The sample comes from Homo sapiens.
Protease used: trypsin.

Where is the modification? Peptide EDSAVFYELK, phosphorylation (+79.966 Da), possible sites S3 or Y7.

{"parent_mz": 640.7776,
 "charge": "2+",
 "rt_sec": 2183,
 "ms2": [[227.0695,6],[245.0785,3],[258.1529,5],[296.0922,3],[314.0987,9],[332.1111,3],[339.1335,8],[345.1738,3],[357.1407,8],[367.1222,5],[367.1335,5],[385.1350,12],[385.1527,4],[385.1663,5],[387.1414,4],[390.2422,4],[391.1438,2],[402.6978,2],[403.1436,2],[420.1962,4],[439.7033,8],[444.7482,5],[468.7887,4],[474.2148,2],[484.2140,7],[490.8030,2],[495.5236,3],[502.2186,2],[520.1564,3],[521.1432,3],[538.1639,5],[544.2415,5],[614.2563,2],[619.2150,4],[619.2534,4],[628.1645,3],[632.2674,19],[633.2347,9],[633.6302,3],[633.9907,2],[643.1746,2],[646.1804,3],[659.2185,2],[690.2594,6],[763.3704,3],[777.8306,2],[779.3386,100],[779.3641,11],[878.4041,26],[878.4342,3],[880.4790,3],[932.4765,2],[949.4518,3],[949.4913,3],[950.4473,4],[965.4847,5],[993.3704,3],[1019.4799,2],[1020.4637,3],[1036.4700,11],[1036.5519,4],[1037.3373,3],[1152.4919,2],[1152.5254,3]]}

The site turns out to be Y7: EDSAVFY[+79.9663]ELK. Ion evidence (y6++ at 439.7033, y5+ at 779.3386 and y6+ at 878.4041) fits Y7, not S3.

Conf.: very high, 99%
Fragment assignments: {"y4+": 632.27, "y5+": 779.34, "y6+": 878.40, "y6++": 439.70, "y7+": 949.45, "y8+": 1036.47, "b2+": 245.08, "b3+": 332.11, "b4+": 403.14, "b5+": 502.22, "y4-H2O+": 614.26, "b2-H2O+": 227.07, "b3-H2O+": 314.10, "b4-H2O+": 385.14, "internal-VFY[+79.9663]E": 619.22, "internal-FY[+79.9663]EL": 633.23}